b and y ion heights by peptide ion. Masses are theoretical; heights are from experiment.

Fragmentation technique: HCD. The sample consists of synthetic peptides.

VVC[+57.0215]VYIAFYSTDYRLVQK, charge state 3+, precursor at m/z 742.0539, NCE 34
147.113 / 41 (y1)
199.144 / 60 (b2)
244.166 / 8 (y4++)
275.171 / 23 (y2)
359.175 / 91 (b3)
374.240 / 11 (y3)
458.243 / 13 (b4)
555.301 / 10 (y9++)
636.833 / 23 (y10++)
643.425 / 8 (y5)
710.367 / 36 (y11++)
745.886 / 41 (y12++)
802.428 / 24 (y13++)
806.488 / 91 (y6)
883.959 / 47 (y14++)
921.515 / 23 (y7)
933.493 / 7 (y15++)
1013.509 / 11 (y16++)
1022.563 / 33 (y8)
1109.595 / 100 (y9)
1272.658 / 89 (y10)
1419.727 / 68 (y11)
1490.764 / 77 (y12)
1603.848 / 15 (y13)
1766.911 / 10 (y14)

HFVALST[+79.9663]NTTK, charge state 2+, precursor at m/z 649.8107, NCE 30
147.113 / 16 (y1)
285.135 / 100 (b2)
384.203 / 23 (b3)
455.240 / 12 (b4)
568.324 / 13 (b5)
644.265 / 6 (y5)
655.356 / 4 (b6)
731.297 / 10 (y6)
844.381 / 7 (y7)
915.418 / 19 (y8)
1014.487 / 41 (y9)
1051.461 / 18 (b9)
1161.555 / 18 (y10)

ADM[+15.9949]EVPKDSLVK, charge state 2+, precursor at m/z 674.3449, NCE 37
147.113 / 33 (y1)
187.071 / 8 (b2)
246.181 / 18 (y2)
334.107 / 36 (b3)
359.265 / 4 (y3)
393.740 / 7 (y7++)
443.274 / 1 (y8++)
446.297 / 20 (y4)
463.149 / 32 (b4)
561.324 / 12 (y5)
562.218 / 6 (b5)
581.313 / 3 (y10++)
689.419 / 6 (y6)
786.472 / 100 (y7)
885.540 / 13 (y8)
902.392 / 2 (b8)
989.424 / 4 (b9)
1014.583 / 6 (y9)
1102.509 / 2 (b10)

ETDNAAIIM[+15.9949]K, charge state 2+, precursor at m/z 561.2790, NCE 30
147.113 / 33 (y1)
231.098 / 14 (b2)
294.148 / 84 (y2)
346.124 / 4 (b3)
388.720 / 1 (y7++)
407.232 / 87 (y3)
460.167 / 2 (b4)
496.758 / 2 (y9++)
520.316 / 68 (y4)
531.205 / 8 (b5)
591.353 / 100 (y5)
602.242 / 4 (b6)
662.391 / 45 (y6)
715.326 / 3 (b7)
776.433 / 19 (y7)
891.460 / 39 (y8)
992.508 / 4 (y9)

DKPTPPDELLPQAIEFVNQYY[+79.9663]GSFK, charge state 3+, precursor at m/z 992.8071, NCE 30
147.113 / 8 (y1)
244.129 / 7 (b2)
294.181 / 9 (y2)
376.185 / 2 (b7++)
381.213 / 4 (y3)
438.235 / 25 (y4)
442.230 / 11 (b4)
486.697 / 1 (y7++)
497.248 / 3 (b9++)
539.282 / 25 (b5)
543.718 / 7 (y8++)
553.790 / 5 (b10++)
593.252 / 3 (y9++)
602.316 / 5 (b11++)
666.346 / 26 (b12++)
666.787 / 6 (y10++)
681.264 / 32 (y5)
701.864 / 78 (b13++)
731.308 / 4 (y11++)
751.362 / 5 (b7)
758.406 / 29 (b14++)
787.850 / 2 (y12++)
822.928 / 40 (b15++)
844.328 / 44 (y6)
880.405 / 7 (b8)
896.462 / 16 (b16++)
935.924 / 34 (y15++)
945.996 / 3 (b17++)
972.386 / 9 (y7)
993.489 / 41 (b9)
1003.017 / 2 (b18++)
1067.047 / 4 (b19++)
1086.429 / 100 (y8)
1106.573 / 98 (b10)
1148.578 / 2 (b20++)
1185.498 / 34 (y9)
1203.626 / 4 (b11)
1268.096 / 4 (y21++)
1331.684 / 8 (b12)
1332.566 / 36 (y10)
1402.721 / 12 (b13)
1461.609 / 21 (y11)
1515.805 / 5 (b14)
1574.693 / 7 (y12)
1644.848 / 4 (b15)

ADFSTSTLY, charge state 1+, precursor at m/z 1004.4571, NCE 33
182.081 / 10 (y1)
187.071 / 19 (b2)
295.165 / 38 (y2)
334.140 / 100 (b3)
421.172 / 55 (b4)
522.219 / 54 (b5)
710.299 / 14 (b7)
823.383 / 13 (b8)

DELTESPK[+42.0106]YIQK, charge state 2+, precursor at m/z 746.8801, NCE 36
147.113 / 7 (y1)
245.077 / 100 (b2)
275.171 / 13 (y2)
358.161 / 13 (b3)
388.255 / 14 (y3)
409.742 / 8 (y6++)
453.258 / 1 (y7++)
459.209 / 8 (b4)
551.319 / 20 (y4)
721.424 / 7 (y5)
818.477 / 41 (y6)
905.509 / 30 (y7)
1034.552 / 12 (y8)
1135.599 / 19 (y9)

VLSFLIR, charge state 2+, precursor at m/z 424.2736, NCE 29
175.119 / 10 (y1)
213.160 / 15 (b2)
288.203 / 3 (y2)
401.287 / 7 (y3)
548.355 / 10 (y4)
635.388 / 100 (y5)
748.472 / 20 (y6)

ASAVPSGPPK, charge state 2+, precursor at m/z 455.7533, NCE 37
147.113 / 3 (y1)
159.076 / 14 (b2)
230.114 / 19 (b3)
244.166 / 10 (y2)
291.666 / 12 (y6++)
329.182 / 2 (b4)
341.218 / 37 (y3)
398.240 / 26 (y4)
485.272 / 15 (y5)
582.325 / 100 (y6)
681.393 / 10 (y7)
752.430 / 8 (y8)
839.462 / 2 (y9)

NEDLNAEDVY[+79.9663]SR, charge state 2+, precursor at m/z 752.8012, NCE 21
175.119 / 5 (y1)
244.093 / 63 (b2)
262.151 / 18 (y2)
359.120 / 48 (b3)
472.204 / 48 (b4)
505.181 / 61 (y3)
586.247 / 29 (b5)
604.249 / 25 (y4)
631.258 / 8 (y10++)
657.284 / 35 (b6)
695.780 / 19 (y11++)
719.276 / 57 (y5)
786.326 / 9 (b7)
848.319 / 74 (y6)
901.353 / 8 (b8)
919.356 / 76 (y7)
1000.422 / 15 (b9)
1033.399 / 100 (y8)
1146.483 / 38 (y9)
1243.451 / 6 (b10)
1261.510 / 55 (y10)

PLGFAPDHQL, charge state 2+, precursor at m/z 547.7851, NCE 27
211.144 / 40 (b2)
260.160 / 6 (y2)
268.166 / 19 (b3)
397.219 / 12 (y3)
415.234 / 10 (b4)
418.208 / 5 (b8++)
482.238 / 20 (b9++)
486.271 / 12 (b5)
499.259 / 2 (y9++)
512.246 / 2 (y4)
609.299 / 52 (y5)
680.336 / 29 (y6)
698.351 / 3 (b7)
827.405 / 10 (y7)
835.410 / 12 (b8)
884.426 / 100 (y8)
997.510 / 32 (y9)